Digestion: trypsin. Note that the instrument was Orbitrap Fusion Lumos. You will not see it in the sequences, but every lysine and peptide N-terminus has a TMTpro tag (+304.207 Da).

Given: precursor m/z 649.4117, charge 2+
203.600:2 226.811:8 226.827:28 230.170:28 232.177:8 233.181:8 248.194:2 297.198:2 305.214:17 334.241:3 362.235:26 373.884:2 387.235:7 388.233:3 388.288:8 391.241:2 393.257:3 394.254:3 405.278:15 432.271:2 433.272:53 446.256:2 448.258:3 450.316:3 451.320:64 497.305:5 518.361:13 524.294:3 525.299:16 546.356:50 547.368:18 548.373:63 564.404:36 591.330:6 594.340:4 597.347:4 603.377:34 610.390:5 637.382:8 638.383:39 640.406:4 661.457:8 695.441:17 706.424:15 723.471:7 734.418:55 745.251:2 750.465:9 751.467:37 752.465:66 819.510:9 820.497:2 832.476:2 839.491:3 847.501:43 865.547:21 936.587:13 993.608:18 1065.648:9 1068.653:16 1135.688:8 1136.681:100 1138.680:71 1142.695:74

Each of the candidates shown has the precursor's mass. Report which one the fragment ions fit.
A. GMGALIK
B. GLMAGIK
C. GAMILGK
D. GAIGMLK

The answer is D. Counting the matched b and y ions gives 6 for A, 6 for B, 6 for C and 12 for D.

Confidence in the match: 0.85
Runners-up: GALGMLK, 0.10
Ion assignments, taking the likeliest candidate: 752.47: y4, 451.32: y1, 734.42: b5, 433.27: b2, 546.36: b3, 847.50: b6, 564.40: y2, 603.38: b4, 362.24: b1, 865.55: y5, 305.21: cleaved tag, 695.44: y3, 405.28: a2, 706.42: a5, 518.36: a3, 936.59: y6, 819.51: a6, 640.41: parent-H2O²⁺, 334.24: a1